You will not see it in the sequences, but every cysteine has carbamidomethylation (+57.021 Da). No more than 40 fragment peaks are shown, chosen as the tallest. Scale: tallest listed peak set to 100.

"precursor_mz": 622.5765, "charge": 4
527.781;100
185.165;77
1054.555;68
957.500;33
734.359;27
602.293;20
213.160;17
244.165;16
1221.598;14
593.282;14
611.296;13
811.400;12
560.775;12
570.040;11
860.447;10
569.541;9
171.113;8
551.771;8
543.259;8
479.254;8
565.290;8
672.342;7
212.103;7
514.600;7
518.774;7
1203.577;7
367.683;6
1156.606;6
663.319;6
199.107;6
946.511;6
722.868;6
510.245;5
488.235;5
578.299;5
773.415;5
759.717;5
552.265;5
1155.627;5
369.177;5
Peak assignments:
244.165	y2
773.415	y7
860.447	y8
957.500	y9
479.254	y9^2+
1054.555	y10
527.781	y10^2+
578.299	y11^2+
672.342	y13^2+
722.868	y14^2+
514.600	y15^3+
569.541	y22^4+
213.160	b2
946.511	b9
518.774	y10-H2O^2+
185.165	a2
171.113	internal-PT-CO
199.107	internal-PT
212.103	internal-PN
488.235	internal-PTSTT
663.319	internal-PNHDKA
Sequences that fit:
* VIPNHDKAAPTSTTPPSNDKTAPK: 0.45
* VLPNHDKAAPTSTTPPSNDKTAPK: 0.45

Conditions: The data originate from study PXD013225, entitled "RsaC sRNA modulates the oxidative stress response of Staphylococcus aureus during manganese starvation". The sample originates from Staphylococcus aureus. Conditions of this sample: material: cytoplasmic proteins; method: label-free nanoLC-MS/MS. The proteins had been digested by trypsin.